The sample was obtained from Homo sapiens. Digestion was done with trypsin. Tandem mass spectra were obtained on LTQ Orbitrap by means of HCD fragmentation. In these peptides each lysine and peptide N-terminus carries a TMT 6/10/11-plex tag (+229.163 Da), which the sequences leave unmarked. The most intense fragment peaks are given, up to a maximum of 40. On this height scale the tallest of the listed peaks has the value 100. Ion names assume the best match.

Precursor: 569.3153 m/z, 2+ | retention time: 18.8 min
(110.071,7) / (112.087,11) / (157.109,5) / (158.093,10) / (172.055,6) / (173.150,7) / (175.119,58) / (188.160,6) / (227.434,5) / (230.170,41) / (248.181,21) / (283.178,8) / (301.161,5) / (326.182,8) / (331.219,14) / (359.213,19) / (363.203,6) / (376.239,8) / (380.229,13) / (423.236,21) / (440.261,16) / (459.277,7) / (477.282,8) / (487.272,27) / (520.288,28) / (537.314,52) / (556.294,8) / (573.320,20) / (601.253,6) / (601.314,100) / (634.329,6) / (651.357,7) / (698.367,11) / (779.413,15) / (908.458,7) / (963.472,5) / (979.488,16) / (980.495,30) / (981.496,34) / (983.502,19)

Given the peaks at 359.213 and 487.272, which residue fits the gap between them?
Gap: 128.059 | Match: glutamine (Q) | Residue mass: 128.059

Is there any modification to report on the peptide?
No, nothing to report.

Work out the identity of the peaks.
y1+ 175.119, y4+ 440.261, y5+ 537.314, y6+ 651.357, y6++ 326.182, y7+ 779.413, b1+ 359.213, b2+ 487.272, b3+ 601.314, b4+ 698.367, y1-H2O+ 157.109, y1-NH3+ 158.093, y4-NH3+ 423.236, y5-NH3+ 520.288, y6-NH3+ 634.329, a1+ 331.219, a2+ 459.277, a3+ 573.320, int. PPPA 363.203, imm. R-NH3 112.087, intact tag 230.170

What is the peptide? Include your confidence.
EQNPPPAR
How sure: very strong